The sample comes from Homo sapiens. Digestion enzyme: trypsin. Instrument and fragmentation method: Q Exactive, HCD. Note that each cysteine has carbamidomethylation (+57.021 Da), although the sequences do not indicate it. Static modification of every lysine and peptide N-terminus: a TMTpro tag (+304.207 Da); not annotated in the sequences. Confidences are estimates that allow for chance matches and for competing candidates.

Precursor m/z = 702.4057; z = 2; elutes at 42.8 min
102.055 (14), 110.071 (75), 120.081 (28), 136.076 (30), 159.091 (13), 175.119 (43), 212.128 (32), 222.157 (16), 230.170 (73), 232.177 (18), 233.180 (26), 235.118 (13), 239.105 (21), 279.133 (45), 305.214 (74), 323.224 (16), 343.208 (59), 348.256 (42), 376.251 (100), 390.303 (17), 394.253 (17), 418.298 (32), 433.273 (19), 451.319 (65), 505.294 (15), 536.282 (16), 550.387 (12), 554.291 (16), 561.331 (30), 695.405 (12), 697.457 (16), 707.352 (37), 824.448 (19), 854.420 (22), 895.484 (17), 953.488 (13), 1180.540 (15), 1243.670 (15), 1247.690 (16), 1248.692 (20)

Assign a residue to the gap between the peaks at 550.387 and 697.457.
A gap of 147.070 fits phenylalanine (F), residue mass 147.068.

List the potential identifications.
AESDFVK [99%]

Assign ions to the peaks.
451.319 is y1, 550.387 is y2, 697.457 is y3, 376.251 is b1, 505.294 is b2, 707.352 is b4, 854.420 is b5, 953.488 is b6, 348.256 is a1, 102.055 is E immonium, 120.081 is F immonium, 305.214 is tag ion